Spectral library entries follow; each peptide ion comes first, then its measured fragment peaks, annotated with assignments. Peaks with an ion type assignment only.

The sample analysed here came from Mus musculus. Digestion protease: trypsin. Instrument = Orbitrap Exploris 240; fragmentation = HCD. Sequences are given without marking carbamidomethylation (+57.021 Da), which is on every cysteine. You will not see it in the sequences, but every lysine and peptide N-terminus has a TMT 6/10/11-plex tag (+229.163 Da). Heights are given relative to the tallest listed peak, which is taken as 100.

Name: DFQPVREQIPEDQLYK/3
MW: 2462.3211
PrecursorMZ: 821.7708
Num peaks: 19
120.079 9 imm. F
136.074 8 imm. Y
230.167 100 tag ion
342.124 10 internal PED
345.192 14 b1
376.270 78 y1
470.178 8 internal PEDQ
492.258 12 b2
539.329 23 y2
615.318 27 b8^2+
620.315 53 b3
652.414 15 y3
780.470 19 y4
816.429 13 b5
842.415 14 b12^2+
895.499 9 y5
906.449 13 b13^2+
1024.534 9 y6
1121.587 29 y7
Conf.: near certain, 99%

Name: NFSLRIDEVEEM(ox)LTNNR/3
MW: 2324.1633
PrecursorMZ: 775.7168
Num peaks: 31
112.085 9 imm. R-NH3
120.079 14 imm. F
158.090 6 y1-NH3
175.116 38 y1
230.166 42 tag ion
272.131 8 y2-NH3
289.157 6 y2
344.208 8 b1
386.171 5 y3-NH3
403.199 8 y3
424.247 11 b5^2+
491.273 6 b2
504.246 13 y4
538.300 59 b7^2+
578.303 19 b3
602.820 16 b8^2+
617.327 13 y5
652.353 12 b9^2+
691.385 12 b4
700.361 25 y6-CH4SO
716.873 28 b10^2+
754.383 100 precursor-CH4SO^3+
781.393 38 b11^2+
829.402 16 y7-CH4SO
830.459 26 b5-NH3
958.443 18 y8-CH4SO
1022.442 5 y8
1186.549 25 y10-CH4SO
1187.605 10 b8-NH3
1301.577 8 y11-CH4SO
1414.663 7 y12-CH4SO
Conf.: near certain, 99%

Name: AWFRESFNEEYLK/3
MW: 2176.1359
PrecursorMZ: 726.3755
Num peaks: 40
112.085 6 imm. R-NH3
120.079 64 imm. F
136.074 37 imm. Y
159.089 12 imm. W
230.166 100 tag ion
244.089 8 internal NE
262.114 6 internal FN
273.208 10 a1
301.202 23 b1
373.130 6 internal NEE
376.270 71 y1
395.726 9 b4^2+
451.732 5 b5-NH3^2+
487.278 22 b2
489.352 50 y2
634.313 10 b8^2+
652.413 47 y3
698.834 17 b9^2+
699.335 17 b9^2+ M+1
763.355 43 b10^2+
763.441 6 y4-H2O
772.391 5 y10^2+
773.417 24 b4-NH3
781.452 28 y4
844.885 16 b11^2+
892.477 13 y5-H2O
902.457 26 b5-NH3
910.493 12 y5
938.962 8 y12^2+
989.487 25 b6-NH3
1007.510 6 y6-NH3
1024.539 9 y6
1136.552 8 b7-NH3
1171.604 7 y7
1258.630 5 y8
1368.671 5 a9
1369.673 5 y9-H2O
1396.664 8 b9
1497.704 11 a10
1525.702 13 b10
Conf.: near certain, 99%

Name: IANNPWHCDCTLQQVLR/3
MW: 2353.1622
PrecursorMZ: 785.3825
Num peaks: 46
110.070 70 imm. H
133.041 3 imm. C(cam)
158.090 2 y1-NH3
159.089 4 imm. W
175.116 14 y1
230.166 17 tag ion
256.140 6 internal PW-CO
257.120 2 internal QQ
271.172 3 y2-NH3
276.060 2 internal CD
284.134 3 internal PW
288.198 4 y2
298.092 4 internal HC
315.254 7 a1
343.249 10 b1
387.265 2 y3
413.117 3 internal HCD
414.285 8 b2
436.088 2 internal CDC
500.332 2 a3
515.321 5 y4
528.326 37 b3
531.781 3 b7^2+
614.372 19 a4
625.339 7 b4-NH3
642.367 100 b4
669.305 4 b9^2+
715.324 8 y11^2+
739.417 10 b5
749.321 3 b10^2+
756.457 8 y6
790.837 3 b11-H2O^2+
791.339 3 b11-H2O^2+ M+1
799.847 3 b11^2+
856.887 3 y13^2+
857.505 6 y7
897.499 16 a6
925.494 16 b6
1017.532 22 y8
1132.557 18 y9
1275.564 3 y10-NH3
1292.585 39 y10
1412.621 2 y11-NH3
1429.641 17 y11
1615.724 3 y12
1712.774 2 y13
Conf.: near certain, 99%

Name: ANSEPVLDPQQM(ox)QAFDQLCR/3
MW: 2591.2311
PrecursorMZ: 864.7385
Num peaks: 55
112.085 2 imm. R-NH3
120.079 4 imm. F
133.041 3 imm. C(cam)
169.131 11 internal PV-CO
175.116 13 y1
185.089 3 internal DP-CO
197.125 8 internal PV
198.120 7 internal PQ-CO
213.084 3 internal DP
226.115 26 internal PQ
230.167 13 tag ion
273.208 3 a1
276.097 6 internal QM(ox)
301.202 7 b1
318.118 6 y2-NH3
335.144 13 y2
341.140 4 internal DPQ
354.172 15 internal PQQ
387.250 2 a2
391.155 3 internal FDQ
404.153 3 internal QQM(ox)
415.245 13 b2
425.234 9 internal PVLD
431.200 4 y3-NH3
448.227 6 y3
474.281 7 a3
484.265 3 b3-H2O
501.206 4 internal PQQM(ox)
502.275 22 b3
558.273 3 y4-H2O
559.258 4 y4-NH3
576.283 33 y4
603.320 27 a4
613.305 5 b4-H2O
631.315 100 b4
674.280 2 y5-NH3
691.307 17 y5
728.366 21 b5
799.438 19 a6
821.351 3 y6-NH3
827.432 36 b6
838.374 19 y6
909.409 24 y7
912.522 5 a7
940.512 12 b7
1020.441 8 y8-NH3
1037.463 15 y8
1055.540 43 b8
1120.502 16 y9-CH4SO
1121.506 16 y9-CH4SO M+1
1184.492 3 y9
1185.500 4 y9 M+1
1248.555 8 y10-CH4SO
1280.655 3 b10
1473.665 4 y12-CH4SO
Conf.: near certain, 99%